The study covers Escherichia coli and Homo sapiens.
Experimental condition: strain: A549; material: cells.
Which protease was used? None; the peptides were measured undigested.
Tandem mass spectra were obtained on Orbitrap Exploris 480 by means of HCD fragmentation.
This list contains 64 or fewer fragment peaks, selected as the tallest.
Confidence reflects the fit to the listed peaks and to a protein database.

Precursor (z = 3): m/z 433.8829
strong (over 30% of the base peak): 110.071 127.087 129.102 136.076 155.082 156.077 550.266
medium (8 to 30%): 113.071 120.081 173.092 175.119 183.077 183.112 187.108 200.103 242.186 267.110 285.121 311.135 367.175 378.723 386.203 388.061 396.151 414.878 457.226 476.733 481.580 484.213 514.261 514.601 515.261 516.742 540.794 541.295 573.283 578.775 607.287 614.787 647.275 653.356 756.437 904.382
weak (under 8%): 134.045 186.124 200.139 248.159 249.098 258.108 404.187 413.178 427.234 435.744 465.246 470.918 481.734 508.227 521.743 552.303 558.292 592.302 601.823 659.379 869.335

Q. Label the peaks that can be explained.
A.
- y1, 156.08
- y2, 285.12
- y3, 413.18
- y4, 484.21
- y5, 647.28
- y7, 904.38
- y8++, 516.74
- y9++, 573.28
- y10+++, 414.88
- b2, 155.08
- b6, 653.36
- y2-H2O, 267.11
- y3-NH3, 396.15
- y8-NH3++, 508.23
- a2, 127.09
- KEQ internal, 386.20
- immonium H, 110.07
- immonium Y, 136.08

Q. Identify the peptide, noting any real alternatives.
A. GPLKEQYAQEH
P(correct): 0.99
Other possibilities: nothing close